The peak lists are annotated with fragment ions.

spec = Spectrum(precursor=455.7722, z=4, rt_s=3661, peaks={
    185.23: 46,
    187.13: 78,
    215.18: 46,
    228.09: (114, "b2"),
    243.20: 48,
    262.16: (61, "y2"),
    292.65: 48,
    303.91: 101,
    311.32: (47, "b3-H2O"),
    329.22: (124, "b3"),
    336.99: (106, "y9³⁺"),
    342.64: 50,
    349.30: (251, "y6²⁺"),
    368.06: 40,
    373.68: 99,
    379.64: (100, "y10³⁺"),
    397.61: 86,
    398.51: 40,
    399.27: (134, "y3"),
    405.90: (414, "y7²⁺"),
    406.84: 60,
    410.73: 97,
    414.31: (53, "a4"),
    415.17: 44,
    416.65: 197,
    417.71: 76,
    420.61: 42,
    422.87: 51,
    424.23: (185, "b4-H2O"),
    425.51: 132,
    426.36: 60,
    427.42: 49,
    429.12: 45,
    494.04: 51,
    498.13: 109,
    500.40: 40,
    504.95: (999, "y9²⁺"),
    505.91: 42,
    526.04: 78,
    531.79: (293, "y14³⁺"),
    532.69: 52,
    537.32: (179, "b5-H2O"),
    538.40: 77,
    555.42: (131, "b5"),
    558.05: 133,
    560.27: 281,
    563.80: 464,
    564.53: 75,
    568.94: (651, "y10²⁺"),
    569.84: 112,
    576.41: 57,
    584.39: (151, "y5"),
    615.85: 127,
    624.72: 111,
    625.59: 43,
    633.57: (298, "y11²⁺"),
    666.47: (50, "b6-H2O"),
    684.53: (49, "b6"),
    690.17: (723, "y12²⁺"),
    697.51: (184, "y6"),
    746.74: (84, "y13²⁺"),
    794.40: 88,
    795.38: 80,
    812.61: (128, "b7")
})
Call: INTILEQVVILGKHSR (confident, 99%)
Mods: none
Error: -4.5 ppm
Explained intensity: 61%
Measured neutral mass: 1819.060 Da
Order not fixed by the main ion series: I1-N2, G12-K13, S15-R16

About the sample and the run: Species in the dataset: Mus musculus and Rattus norvegicus. The sample: method: Orbitrap Elite, nanoLC-MS/MS, CID top-10, positive; genotype: wild type; treatment: affinity purification with anti-GluA1-4 antibody mix. The peptides come from proteins digested with trypsin. The peptide ions were fragmented by CID. Fragment tolerance: 0.5 m/z.